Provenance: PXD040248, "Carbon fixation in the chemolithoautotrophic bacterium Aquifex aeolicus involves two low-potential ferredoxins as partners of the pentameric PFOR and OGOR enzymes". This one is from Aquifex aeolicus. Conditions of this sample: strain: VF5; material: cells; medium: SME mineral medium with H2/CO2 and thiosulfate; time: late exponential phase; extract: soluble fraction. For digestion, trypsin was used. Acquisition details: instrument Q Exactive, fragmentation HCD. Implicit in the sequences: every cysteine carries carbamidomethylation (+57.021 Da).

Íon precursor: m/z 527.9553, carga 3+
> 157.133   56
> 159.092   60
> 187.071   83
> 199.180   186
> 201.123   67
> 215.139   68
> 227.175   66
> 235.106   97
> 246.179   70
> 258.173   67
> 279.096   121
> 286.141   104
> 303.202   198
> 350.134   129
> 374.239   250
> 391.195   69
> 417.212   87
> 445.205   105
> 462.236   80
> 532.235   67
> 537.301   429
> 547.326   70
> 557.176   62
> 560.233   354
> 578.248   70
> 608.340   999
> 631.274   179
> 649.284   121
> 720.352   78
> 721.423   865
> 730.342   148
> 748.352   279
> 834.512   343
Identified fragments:
* 187.07 = b2
* 199.18 = int IL-CO
* 227.18 = int IL
* 235.11 = int AY
* 246.18 = y2
* 279.10 = int YD
* 286.14 = int DAV
* 303.20 = y3
* 350.13 = int YDA
* 374.24 = y4
* 391.20 = int YAGV
* 445.21 = b4-H2O
* 537.30 = y5
* 560.23 = b5-H2O
* 578.25 = b5
* 608.34 = y6
* 631.27 = b6-H2O
* 649.28 = b6
* 720.35 = a7
* 721.42 = y7
* 730.34 = b7-H2O
* 748.35 = b7
* 834.51 = y8
Assignment: EGLYDAVILAYAGVK
Est. probability: 0.99
Chemical formula: C74H116N16O22
Precursor error: -0.6 ppm
Matched intensity: 89%